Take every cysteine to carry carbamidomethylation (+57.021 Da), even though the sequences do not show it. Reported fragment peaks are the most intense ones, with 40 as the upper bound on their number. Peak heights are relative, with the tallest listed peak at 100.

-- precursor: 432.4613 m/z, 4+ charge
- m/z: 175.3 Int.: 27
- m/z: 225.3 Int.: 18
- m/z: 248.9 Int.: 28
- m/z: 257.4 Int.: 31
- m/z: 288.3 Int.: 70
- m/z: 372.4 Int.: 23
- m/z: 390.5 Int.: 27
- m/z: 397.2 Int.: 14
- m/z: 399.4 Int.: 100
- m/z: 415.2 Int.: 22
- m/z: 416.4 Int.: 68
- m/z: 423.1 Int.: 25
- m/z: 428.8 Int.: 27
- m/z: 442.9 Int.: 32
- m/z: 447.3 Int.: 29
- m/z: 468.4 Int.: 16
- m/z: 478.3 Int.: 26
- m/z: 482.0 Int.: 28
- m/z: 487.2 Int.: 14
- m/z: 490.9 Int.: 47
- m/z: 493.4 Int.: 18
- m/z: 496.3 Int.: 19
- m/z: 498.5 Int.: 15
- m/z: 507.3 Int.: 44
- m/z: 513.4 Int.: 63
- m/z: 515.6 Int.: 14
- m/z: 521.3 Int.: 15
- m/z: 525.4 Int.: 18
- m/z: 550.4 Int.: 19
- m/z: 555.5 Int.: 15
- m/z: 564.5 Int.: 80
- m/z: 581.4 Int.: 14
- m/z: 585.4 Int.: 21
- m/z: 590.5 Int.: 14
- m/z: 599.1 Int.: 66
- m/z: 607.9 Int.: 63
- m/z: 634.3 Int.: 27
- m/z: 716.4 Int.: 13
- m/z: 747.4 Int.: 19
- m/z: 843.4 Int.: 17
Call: FSHFDLHENSPQIR (prob. 99%)
Mods: none
Molecular formula: C77H111N23O23
Monoisotopic mass: 1725.8223 Da
Error: -3.6 ppm
Explained intensity: 67%
Bonds covered: 10 of 13
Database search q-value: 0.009
Species: Pogona vitticeps
Termini: one end was not made by the enzyme
Peak labels: {"175.3": "y1", "257.4": "y4++", "288.3": "y2", "372.4": "b3", "399.4": "y3-NH3", "416.4": "y3", "442.9": "b7++", "482.0": "y8-H2O++", "490.9": "y8++", "498.5": "b8-H2O++ or y12+++", "507.3": "b8++", "513.4": "y4", "555.5": "b9-H2O++", "564.5": "b9++", "599.1": "b10-H2O++", "607.9": "b10++", "634.3": "b5", "747.4": "b6", "843.4": "y7"}

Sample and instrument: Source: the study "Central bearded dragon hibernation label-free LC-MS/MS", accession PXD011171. The sample is from Pogona vitticeps. Proteolytic enzyme: trypsin. Instrument for these spectra: Orbitrap Fusion Lumos. MS2 resolution: low (0.5 m/z tolerance).